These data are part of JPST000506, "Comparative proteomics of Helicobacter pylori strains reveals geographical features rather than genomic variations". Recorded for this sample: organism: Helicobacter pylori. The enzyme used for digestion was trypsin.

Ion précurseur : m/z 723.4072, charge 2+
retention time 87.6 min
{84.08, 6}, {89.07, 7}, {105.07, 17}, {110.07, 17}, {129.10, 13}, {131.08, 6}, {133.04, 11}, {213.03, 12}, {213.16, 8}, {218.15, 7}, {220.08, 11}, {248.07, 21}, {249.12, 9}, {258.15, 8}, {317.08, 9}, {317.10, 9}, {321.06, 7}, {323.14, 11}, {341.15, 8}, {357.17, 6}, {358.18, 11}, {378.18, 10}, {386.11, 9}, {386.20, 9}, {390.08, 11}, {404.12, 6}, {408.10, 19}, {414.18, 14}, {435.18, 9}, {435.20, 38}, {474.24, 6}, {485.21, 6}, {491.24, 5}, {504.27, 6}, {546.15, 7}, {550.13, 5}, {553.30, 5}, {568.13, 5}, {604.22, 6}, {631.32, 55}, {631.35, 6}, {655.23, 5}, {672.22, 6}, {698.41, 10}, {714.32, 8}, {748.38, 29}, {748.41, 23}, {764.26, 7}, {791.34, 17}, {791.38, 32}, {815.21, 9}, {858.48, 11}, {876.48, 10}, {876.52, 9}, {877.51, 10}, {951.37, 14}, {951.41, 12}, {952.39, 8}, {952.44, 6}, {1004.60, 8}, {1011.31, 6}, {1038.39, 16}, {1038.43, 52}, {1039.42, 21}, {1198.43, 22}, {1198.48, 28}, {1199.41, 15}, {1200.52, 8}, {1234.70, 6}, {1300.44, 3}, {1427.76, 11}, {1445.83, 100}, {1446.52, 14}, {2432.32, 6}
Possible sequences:
1. LVDNKKPFTQQK - 0.90
Modifications: none
Precursor error: -2.7 ppm
Intensity explained: 12%
Bonds covered: 5 of 11
Neutral mass: 1444.800 Da
Residues whose order the peaks leave open: L1-V2, D3-N4, P7-F8, T9-K12
Peak identities: 84.08 (imm K-17) | 129.10 (y1-18) | 213.16 (b2) | 258.15 (y2-17) | 386.20 (y3-17) | 504.27 (y4) | 553.30 (b5-17) | 698.41 (b6) | 748.41 (y6) | 858.48 (y7-18) | 876.48 (y7) | 1004.60 (y8)